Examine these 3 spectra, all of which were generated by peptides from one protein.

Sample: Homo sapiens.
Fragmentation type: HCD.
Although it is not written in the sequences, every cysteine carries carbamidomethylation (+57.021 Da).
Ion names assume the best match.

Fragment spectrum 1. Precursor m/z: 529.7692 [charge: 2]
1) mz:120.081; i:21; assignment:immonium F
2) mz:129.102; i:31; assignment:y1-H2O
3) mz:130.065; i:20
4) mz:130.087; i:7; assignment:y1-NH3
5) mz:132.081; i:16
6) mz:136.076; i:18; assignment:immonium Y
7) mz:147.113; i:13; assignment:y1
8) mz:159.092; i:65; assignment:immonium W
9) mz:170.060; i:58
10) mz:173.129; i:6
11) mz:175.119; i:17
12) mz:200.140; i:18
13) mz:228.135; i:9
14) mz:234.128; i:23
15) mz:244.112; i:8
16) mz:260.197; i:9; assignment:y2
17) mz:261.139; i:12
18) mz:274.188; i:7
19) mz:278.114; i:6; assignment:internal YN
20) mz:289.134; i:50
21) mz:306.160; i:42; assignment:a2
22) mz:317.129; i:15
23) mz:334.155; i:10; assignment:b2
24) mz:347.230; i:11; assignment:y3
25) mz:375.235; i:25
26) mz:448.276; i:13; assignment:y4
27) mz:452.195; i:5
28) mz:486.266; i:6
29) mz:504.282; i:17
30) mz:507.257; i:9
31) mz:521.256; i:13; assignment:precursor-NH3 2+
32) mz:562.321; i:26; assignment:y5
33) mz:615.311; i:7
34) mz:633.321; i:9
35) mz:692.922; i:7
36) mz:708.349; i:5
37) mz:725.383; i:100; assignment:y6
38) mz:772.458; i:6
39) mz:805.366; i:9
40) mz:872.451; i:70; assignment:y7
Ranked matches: {"WFYNTSLK": "very strong, 99%"}

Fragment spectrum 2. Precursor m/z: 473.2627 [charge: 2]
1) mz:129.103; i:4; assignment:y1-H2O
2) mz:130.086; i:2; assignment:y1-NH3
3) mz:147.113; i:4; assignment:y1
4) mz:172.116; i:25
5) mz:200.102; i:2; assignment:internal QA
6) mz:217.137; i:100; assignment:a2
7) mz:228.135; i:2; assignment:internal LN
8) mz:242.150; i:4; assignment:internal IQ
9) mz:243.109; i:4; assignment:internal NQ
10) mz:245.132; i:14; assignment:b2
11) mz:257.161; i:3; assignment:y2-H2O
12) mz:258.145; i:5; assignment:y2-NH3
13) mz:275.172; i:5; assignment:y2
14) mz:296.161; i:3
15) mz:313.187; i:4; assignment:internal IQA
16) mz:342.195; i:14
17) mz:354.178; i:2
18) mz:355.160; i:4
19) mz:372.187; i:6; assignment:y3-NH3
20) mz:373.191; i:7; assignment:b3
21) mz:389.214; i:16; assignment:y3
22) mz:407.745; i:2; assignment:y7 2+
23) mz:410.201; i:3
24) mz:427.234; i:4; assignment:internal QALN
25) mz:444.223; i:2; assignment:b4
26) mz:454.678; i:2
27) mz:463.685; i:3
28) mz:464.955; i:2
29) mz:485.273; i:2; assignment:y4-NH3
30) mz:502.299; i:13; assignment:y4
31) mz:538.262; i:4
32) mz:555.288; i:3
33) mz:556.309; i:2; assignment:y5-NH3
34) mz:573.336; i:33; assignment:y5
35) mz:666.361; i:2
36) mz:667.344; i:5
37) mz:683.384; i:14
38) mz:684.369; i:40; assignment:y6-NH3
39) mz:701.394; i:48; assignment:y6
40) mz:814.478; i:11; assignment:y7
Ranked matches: {"MIQALNQK": "very strong, 99%"}

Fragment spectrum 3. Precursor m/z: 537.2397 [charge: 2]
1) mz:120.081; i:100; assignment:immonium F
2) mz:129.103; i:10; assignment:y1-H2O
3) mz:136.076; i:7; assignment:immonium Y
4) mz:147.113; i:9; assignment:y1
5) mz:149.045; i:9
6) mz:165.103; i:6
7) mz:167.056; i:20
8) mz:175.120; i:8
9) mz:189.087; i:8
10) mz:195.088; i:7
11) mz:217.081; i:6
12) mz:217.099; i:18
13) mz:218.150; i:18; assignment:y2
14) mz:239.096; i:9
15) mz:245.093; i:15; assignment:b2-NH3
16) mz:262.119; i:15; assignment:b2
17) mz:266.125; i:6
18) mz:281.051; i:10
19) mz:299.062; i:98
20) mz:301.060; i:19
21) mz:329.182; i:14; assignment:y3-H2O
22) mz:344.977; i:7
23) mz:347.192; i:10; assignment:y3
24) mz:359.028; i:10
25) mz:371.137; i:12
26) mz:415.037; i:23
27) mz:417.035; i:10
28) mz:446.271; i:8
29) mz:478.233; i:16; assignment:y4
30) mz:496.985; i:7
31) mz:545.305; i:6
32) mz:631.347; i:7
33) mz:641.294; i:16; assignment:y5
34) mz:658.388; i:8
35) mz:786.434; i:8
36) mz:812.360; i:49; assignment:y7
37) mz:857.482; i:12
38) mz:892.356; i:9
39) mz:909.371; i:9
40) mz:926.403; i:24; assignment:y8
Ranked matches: {"FNGNYMEAK": "very strong, 99%"}

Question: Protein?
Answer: Rho-related BTB domain-containing protein 3 (RHOBTB3, O94955).

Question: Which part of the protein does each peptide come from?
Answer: MIQALNQK (195-202), WFYNTSLK (404-411), FNGNYMEAK (449-457).

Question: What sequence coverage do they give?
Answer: The peptides cover 25 of the 611 residues, i.e. 4%.